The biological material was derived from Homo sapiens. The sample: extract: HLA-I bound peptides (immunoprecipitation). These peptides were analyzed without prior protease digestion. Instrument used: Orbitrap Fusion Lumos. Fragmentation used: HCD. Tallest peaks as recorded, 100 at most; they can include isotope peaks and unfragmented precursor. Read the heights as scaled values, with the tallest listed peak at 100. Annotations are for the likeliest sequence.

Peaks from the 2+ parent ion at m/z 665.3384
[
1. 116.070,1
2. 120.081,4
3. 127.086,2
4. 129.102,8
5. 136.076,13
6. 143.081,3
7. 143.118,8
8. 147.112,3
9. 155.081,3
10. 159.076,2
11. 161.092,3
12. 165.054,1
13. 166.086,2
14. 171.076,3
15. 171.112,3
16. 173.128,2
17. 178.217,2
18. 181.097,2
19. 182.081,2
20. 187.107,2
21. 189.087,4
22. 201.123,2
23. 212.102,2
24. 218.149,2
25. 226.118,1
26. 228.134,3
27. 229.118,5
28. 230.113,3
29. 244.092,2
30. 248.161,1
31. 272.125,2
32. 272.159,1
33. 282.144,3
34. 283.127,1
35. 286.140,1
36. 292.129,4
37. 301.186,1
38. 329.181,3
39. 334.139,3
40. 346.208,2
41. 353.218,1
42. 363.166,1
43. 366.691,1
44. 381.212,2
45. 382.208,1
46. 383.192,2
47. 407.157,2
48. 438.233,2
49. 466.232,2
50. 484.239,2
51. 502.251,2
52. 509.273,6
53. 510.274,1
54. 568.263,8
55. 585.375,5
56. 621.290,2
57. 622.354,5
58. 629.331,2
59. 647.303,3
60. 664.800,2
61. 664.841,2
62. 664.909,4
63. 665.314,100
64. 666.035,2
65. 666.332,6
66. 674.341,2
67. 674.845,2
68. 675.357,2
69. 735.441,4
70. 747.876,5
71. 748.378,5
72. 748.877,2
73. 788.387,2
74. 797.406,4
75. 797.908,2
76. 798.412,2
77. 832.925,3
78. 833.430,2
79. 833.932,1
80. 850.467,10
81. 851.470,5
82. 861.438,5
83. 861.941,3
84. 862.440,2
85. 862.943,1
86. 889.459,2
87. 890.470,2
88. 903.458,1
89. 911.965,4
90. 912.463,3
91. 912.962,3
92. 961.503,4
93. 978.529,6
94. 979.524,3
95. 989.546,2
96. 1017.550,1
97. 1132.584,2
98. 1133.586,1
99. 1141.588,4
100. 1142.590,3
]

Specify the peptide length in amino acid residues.
Number of residues: 11.

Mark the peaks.
mz,ion
147.112,y1 +K
218.149,y2 +A
346.208,y3 +Q
509.273,y4 +Y
622.354,y5 +L
735.441,y6 +I
850.467,y7 +D
978.529,y8 +Q
1141.588,y9 +Y
189.087,b2 +ST
129.102,y1-18
201.123,y2-17
329.181,y3-17
961.503,y8-17
171.076,b2-18
334.139,b3-18
161.092,a2
363.166,internal YQA
407.157,internal YQD
136.076,imm Y
510.274,y4 13C
851.470,y7 13C
979.524,y8 13C
1142.590,y9 13C

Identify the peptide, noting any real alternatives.
1. STYQDILYQAK - confident

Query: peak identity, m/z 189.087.
The identity of the m/z 189.087 peak is b2: the first 2 residues (ST), charge 1+.

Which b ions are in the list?
b2.